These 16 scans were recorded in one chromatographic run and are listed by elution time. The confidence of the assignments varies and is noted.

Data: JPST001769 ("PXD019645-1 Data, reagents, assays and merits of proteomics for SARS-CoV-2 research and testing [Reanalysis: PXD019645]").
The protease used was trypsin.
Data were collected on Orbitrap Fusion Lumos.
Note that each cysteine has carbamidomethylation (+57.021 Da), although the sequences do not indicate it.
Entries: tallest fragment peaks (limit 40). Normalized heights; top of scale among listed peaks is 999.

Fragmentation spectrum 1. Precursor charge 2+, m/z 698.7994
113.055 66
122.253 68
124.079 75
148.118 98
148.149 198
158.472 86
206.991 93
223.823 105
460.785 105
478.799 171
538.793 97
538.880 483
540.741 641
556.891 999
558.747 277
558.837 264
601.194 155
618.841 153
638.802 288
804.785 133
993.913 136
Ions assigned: no ion series assigned
Sequences that fit: no reliable match

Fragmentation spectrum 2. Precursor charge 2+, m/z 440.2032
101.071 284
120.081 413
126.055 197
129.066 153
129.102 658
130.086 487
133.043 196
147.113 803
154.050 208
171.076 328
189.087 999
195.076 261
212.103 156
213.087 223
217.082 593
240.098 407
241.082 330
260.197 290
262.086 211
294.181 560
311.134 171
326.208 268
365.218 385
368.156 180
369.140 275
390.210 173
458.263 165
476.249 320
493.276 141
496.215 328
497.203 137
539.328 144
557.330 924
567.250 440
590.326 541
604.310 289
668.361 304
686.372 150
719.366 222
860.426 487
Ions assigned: 390.21 = y3, 590.33 = y5, 719.37 = y6, 133.04 = a1, 262.09 = a2
Sequences that fit:
#1 CESLNTR	about even, 55%
#2 GAQM[Oxidation]SGGQK	less likely, 15%
#3 other	less likely, 30%

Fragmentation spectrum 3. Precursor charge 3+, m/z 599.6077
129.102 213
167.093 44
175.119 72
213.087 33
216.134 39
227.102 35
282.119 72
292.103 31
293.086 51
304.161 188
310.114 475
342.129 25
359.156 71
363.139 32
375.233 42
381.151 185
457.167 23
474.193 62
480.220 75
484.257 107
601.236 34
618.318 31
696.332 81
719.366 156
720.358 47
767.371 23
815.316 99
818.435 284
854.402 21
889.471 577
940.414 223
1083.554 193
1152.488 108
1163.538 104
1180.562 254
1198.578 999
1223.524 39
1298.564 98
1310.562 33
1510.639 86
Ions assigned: no ion series assigned
Sequences that fit: no confident match

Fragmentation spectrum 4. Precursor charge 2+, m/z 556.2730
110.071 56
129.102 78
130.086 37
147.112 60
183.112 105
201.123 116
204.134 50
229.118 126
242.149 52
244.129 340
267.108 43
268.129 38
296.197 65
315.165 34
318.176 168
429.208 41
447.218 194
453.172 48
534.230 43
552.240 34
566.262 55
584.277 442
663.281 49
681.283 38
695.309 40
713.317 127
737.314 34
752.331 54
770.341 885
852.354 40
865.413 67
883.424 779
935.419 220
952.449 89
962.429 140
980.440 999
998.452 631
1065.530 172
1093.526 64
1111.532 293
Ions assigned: no ion series assigned
Sequences that fit: unidentified

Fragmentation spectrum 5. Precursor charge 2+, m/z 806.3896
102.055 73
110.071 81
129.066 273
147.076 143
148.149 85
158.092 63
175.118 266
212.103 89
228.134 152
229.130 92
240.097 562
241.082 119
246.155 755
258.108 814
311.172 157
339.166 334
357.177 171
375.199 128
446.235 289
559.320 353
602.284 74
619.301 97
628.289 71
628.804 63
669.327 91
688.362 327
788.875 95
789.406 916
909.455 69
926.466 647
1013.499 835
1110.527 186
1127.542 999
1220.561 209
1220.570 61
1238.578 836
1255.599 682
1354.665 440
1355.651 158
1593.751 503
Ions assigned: 175.12 = y1, 246.16 = y2, 375.20 = y3, 446.24 = y4, 559.32 = y5, 688.36 = y6, 789.41 = y7, 926.47 = y8, 1013.50 = y9, 1127.54 = y10, 1255.60 = y11, 1354.67 = y12, 258.11 = b2, 357.18 = b3, 158.09 = y1-NH3, 229.13 = y2-NH3, 1238.58 = y11-NH3, 669.33 = y12-NH3++, 240.10 = b2-H2O, 241.08 = b2-NH3, 339.17 = b3-H2O, 1220.56 = b11-NH3, 102.06 = a1, 228.13 = internal QV, 110.07 = imm. H
Sequences that fit:
#1 EQVQNSHTELAEAR	almost certain, 99%
Theoretical neutral mass: 1610.7649 Da
Intensity explained: 83%

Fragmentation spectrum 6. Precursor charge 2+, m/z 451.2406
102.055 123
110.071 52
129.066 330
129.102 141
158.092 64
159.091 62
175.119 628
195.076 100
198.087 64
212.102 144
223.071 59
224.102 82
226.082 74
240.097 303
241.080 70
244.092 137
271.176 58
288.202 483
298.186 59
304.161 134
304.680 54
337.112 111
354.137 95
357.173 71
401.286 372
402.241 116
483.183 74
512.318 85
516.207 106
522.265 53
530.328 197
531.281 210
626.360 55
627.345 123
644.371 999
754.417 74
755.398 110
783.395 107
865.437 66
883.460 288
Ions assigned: 175.12 = y1, 288.20 = y2, 401.29 = y3, 530.33 = y4, 644.37 = y5, 158.09 = y1-NH3, 271.18 = y2-NH3, 512.32 = y4-H2O, 626.36 = y5-H2O, 627.35 = y5-NH3, 754.42 = y6-H2O, 755.40 = y6-NH3, 240.10 = b2-H2O, 241.08 = b2-NH3, 354.14 = b3-H2O, 483.18 = b4-H2O, 102.06 = a1, 226.08 = internal NE-H2O, 244.09 = internal NE
Sequences that fit:
#1 EQNELIR	highly likely, 90%
Theoretical neutral mass: 900.4665 Da
Intensity explained: 63%

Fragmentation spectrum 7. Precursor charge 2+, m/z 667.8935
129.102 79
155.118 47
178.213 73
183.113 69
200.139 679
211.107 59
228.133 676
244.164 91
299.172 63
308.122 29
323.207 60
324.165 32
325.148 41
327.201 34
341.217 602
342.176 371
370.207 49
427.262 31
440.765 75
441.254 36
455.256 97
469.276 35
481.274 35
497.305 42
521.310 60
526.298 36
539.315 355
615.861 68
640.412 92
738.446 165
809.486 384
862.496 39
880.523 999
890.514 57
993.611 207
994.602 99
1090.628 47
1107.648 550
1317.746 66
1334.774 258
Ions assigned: no ion series assigned
Sequences that fit: no reliable match

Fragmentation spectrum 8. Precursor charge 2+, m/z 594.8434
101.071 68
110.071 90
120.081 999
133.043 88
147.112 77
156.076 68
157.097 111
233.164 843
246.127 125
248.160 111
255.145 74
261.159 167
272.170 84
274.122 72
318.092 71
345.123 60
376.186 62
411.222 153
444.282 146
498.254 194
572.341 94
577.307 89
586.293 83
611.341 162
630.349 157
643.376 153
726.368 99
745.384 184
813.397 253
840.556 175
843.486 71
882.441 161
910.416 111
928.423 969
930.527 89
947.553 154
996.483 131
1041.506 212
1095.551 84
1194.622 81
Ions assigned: no ion series assigned
Sequences that fit: no peptide assigned

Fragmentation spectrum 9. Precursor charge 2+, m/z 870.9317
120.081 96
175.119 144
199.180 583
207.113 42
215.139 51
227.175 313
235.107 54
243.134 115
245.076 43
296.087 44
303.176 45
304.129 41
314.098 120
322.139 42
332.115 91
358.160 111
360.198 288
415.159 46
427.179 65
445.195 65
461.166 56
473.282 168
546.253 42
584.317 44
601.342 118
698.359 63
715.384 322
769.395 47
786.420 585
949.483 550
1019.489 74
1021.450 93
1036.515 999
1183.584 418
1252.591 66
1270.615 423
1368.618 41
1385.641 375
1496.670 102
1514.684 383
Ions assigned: no ion series assigned
Sequences that fit: no confident match

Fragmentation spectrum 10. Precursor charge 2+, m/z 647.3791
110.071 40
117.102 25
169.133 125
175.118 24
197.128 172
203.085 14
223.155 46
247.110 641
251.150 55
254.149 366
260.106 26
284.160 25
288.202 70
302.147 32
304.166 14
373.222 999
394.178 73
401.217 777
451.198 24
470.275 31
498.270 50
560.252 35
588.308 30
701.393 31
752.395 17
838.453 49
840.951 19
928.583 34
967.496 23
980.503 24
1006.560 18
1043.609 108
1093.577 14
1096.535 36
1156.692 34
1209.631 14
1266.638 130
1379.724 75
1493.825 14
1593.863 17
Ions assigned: 175.12 = y1, 288.20 = y2, 928.58 = y7, 1043.61 = y8, 251.15 = b2, 1006.56 = b8, 223.16 = a2, 110.07 = imm. H
Sequences that fit:
#1 LHDRLRQSLR	more likely than not, 70%
#2 other	less likely, 30%

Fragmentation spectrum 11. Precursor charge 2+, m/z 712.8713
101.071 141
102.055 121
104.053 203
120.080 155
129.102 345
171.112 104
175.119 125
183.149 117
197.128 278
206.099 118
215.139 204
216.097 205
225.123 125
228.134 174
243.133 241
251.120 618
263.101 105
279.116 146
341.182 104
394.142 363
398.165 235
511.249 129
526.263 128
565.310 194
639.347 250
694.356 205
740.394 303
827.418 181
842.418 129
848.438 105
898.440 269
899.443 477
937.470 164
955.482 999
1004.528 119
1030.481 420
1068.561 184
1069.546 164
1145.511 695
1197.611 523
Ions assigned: no ion series assigned
Sequences that fit: no reliable match

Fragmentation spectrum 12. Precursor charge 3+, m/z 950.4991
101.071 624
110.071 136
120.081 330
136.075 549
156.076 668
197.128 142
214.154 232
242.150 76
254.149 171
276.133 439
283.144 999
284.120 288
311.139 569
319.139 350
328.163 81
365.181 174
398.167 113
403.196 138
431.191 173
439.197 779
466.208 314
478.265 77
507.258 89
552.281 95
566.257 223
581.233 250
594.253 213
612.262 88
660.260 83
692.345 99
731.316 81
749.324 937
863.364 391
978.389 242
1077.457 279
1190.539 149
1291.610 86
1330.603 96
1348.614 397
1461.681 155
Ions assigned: no ion series assigned
Sequences that fit: no confident match

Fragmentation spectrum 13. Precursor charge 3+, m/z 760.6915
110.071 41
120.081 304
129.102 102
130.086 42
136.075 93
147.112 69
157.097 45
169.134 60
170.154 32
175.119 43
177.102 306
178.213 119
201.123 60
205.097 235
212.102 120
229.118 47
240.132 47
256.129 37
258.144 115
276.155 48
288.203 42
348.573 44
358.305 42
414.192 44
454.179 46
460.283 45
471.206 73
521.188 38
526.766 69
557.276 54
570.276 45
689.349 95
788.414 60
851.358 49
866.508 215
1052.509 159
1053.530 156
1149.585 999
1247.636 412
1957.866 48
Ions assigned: no ion series assigned
Sequences that fit: not identified

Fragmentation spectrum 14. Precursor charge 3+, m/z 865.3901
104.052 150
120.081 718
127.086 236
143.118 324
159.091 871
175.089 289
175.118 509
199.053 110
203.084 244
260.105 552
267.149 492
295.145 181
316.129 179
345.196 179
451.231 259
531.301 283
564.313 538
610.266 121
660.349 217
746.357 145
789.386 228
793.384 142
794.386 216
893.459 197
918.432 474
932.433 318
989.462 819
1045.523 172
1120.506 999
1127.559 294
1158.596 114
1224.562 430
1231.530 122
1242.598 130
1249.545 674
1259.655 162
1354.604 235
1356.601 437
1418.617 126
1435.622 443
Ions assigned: no ion series assigned
Sequences that fit: no peptide assigned

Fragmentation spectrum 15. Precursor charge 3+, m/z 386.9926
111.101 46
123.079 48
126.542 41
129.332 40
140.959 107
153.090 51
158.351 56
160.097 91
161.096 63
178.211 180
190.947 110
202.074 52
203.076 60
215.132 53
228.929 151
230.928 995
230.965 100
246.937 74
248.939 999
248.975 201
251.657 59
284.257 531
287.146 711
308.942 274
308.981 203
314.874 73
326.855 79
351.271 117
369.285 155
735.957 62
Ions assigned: no ion series assigned
Sequences that fit: no reliable match

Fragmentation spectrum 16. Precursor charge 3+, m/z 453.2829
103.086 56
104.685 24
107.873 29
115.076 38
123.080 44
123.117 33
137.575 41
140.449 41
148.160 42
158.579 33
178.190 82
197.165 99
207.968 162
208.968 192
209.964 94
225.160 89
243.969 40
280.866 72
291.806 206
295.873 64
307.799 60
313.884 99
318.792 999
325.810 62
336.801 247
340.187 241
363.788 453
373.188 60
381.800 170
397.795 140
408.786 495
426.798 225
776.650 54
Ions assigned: no ion series assigned
Sequences that fit: unknown